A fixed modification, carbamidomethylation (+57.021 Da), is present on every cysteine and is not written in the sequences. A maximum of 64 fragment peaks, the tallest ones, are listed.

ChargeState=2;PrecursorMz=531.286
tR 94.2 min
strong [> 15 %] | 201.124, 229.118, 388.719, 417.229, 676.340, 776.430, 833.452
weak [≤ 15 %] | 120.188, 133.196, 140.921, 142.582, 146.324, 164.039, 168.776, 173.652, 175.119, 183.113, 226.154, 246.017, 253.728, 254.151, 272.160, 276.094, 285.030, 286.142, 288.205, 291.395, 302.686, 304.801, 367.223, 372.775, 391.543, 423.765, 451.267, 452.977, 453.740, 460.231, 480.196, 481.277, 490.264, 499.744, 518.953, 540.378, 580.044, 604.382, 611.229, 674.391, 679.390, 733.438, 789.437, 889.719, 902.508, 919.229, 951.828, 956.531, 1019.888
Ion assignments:
| m/z | ion |
|---|---|
| 175.119 | y1 |
| 288.205 | y2 |
| 451.267 | y3 |
| 776.430 | y5 |
| 388.719 | y5²⁺ |
| 833.452 | y6 |
| 417.229 | y6²⁺ |
| 229.118 | b2 |
| 286.142 | b3 |
| 201.124 | a2 |
Best match: DIGPK(+100.02)YIR (0.99)
PTMs: succinylation on K5
Formula: C48H76N12O15
Matched intensity: 68%
Backbone bonds with an ion: 5 of 7
Precursor neutral mass: 1060.557 Da

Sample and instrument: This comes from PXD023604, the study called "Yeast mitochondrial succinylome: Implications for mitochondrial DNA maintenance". Sample origin: Saccharomyces cerevisiae. Conditions of this sample: material: mitochondria (mitoplasts); genotype: wild type; extract: anti-succinyllysine enrichment. The digestion used trypsin. MS/MS on LTQ Orbitrap Elite, fragmentation by HCD.